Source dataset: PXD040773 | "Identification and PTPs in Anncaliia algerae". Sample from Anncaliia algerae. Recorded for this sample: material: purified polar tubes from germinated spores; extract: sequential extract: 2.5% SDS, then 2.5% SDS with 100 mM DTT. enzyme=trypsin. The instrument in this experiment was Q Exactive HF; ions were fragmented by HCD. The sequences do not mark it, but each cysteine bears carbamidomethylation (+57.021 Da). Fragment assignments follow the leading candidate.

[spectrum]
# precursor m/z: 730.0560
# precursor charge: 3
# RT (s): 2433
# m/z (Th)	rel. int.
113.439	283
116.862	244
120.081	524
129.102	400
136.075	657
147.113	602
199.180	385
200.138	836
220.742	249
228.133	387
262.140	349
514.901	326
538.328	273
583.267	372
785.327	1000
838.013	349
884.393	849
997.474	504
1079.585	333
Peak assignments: 129.102: y1-H2O, 136.075: Imm-Y, 147.113: y1, 200.138: a2, 228.133: b2, 262.140: y2, 583.267: y5, 785.327: y7, 884.393: y8, 997.474: y9
Proposed sequence: NIQGVNEPLLIIVSDSYADK
Confidence: very likely
Chemical formula: C97H158N24O33
Mass error: +1.8 ppm
Explained intensity: 67%
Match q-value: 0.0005
Protein: Small ribosomal subunit protein uS2 (H312_01630, A0A059F1D3)
Residues: 111-130
Taxon: Anncaliia algerae
Observed mass: 2187.146 Da